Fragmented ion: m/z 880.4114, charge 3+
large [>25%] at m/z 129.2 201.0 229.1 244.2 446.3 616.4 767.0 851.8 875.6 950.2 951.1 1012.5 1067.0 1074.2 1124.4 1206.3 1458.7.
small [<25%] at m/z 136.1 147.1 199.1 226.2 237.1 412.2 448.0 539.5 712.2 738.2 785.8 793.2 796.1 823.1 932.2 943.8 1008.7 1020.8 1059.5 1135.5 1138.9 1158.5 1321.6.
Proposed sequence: VEYTPYEEGIHSVDVSYDGSPAPK, 90%
Theoretical neutral mass: 2638.2075 Da
Mass error: +1.8 ppm
Intensity explained: 46%
Source protein: Filamin-A isoform X1 (LOC108704467, A0A8J1LHR3)
Location: 1318-1341
Annotation: y20^2 = 1074.2, b2 = 229.1, a2 = 201.0, y2 = 244.2, y22^2 = 1206.3, y14 = 1458.7, y1-H2O = 129.2, y21^2 = 1124.4, y2-H2O = 226.2, imm Y = 136.1, y1 = 147.1, y4 = 412.2, y13 = 1321.6, y18^2 = 943.8, y11 = 1135.5

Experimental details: Organism(s): Xenopus laevis. Recorded for this sample: material: egg extract; extract: biotinylated H3.3 N-terminal tail peptide pull-down, streptavidin beads. Peptides were produced with trypsin as the protease. Fragmentation: HCD; instrument: Orbitrap Fusion. Fragment masses are of low resolution, good to about 0.5 m/z.